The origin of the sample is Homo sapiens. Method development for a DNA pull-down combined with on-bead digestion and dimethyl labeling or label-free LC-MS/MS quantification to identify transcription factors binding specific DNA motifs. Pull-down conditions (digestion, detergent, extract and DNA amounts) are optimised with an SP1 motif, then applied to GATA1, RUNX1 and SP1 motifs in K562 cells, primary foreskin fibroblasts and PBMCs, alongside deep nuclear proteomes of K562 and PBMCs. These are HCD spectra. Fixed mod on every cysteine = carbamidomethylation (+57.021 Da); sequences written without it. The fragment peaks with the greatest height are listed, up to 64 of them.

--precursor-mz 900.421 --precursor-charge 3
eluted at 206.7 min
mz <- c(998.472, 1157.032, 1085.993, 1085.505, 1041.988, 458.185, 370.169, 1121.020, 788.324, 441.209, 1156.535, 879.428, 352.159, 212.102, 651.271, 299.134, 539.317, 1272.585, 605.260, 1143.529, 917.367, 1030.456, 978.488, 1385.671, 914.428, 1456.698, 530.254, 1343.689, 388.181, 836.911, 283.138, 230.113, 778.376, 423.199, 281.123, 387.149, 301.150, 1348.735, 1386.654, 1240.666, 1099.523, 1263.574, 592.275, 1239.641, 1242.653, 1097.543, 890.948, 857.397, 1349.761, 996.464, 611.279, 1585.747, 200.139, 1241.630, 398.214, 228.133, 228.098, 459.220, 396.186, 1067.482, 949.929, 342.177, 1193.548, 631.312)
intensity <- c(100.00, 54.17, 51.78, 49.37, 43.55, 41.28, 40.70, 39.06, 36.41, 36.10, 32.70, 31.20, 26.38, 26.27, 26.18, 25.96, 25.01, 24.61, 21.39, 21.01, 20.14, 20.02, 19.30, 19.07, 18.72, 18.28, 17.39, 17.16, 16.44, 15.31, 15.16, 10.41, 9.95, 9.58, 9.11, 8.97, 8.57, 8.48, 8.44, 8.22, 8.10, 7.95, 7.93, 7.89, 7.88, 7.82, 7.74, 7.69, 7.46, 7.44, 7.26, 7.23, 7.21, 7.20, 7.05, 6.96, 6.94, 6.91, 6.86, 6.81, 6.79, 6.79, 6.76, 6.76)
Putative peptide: ASASAAASSPAGGGAEALELLEHCGVCR
ID confidence: 99%
Mods: only the fixed ones
Theoretical neutral mass: 2698.2439 Da
Matched intensity: 62%
From protein: Transcription intermediary factor 1-beta (TRIM28, Q13263)
Protein positions: 42-69
Organism: Homo sapiens
Observed mass: 2698.241 Da
Interpreted peaks: 651.271 -> y5; 788.324 -> y6; 917.367 -> y7; 1030.456 -> y8; 1143.529 -> y9; 1272.585 -> y10; 1385.671 -> y11; 1456.698 -> y12; 1585.747 -> y13; 857.397 -> y15^2; 914.428 -> y17^2; 949.929 -> y18^2; 998.472 -> y19^2; 1041.988 -> y20^2; 1085.505 -> y21^2; 1121.020 -> y22^2; 1156.535 -> y23^2; 230.113 -> b3; 388.181 -> b5; 459.220 -> b6; 530.254 -> b7; 212.102 -> b3-H2O; 299.134 -> b4-H2O; 370.169 -> b5-H2O; 441.209 -> b6-H2O; 283.138 -> PAGG internal; 301.150 -> ASAA internal; 1157.032 -> y23^2 M+1